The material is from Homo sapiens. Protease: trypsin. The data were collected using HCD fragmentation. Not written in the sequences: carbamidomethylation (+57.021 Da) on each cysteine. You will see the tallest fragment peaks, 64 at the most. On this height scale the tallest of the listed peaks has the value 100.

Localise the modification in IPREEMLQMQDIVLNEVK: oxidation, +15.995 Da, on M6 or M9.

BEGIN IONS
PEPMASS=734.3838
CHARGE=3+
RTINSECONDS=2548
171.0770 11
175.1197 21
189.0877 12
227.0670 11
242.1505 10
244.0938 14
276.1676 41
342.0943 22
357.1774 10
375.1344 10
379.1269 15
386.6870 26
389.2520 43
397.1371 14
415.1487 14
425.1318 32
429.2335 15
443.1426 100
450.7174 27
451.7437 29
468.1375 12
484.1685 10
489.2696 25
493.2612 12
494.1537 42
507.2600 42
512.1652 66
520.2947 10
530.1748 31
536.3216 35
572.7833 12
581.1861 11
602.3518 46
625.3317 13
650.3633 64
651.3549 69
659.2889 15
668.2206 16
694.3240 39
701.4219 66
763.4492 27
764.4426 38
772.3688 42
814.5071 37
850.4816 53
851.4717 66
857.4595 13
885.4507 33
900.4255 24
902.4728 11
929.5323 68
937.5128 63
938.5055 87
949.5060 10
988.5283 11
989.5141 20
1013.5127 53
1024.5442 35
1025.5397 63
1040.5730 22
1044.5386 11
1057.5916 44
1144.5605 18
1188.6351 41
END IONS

Modification site M6, peptide IPREEM(+15.99)LQMQDIVLNEVK. Putting the modification on M6 matches b8²⁺ at 507.2600, b6 at 772.3688 and b8 at 1013.5127; putting it on M9 does not.

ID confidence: 99%
Assignments: y4 (489.27); y5 (602.35); y6 (701.42); y7 (814.51); y8 (929.53); y9 (1057.59); y10 (1188.64); y17²⁺ (1044.54); b5 (625.33); b6 (772.37); b6²⁺ (386.69); b7 (885.45); b8 (1013.51); b8²⁺ (507.26); b9 (1144.56); b9²⁺ (572.78); b11²⁺ (694.32); y9-NH3 (1040.57); y9-H2O²⁺ (520.29); b3-H2O²⁺ (175.12); a7 (857.46); internal-QDI (357.18); internal-MQD (375.13); internal-PREEM(+15.99) (659.29)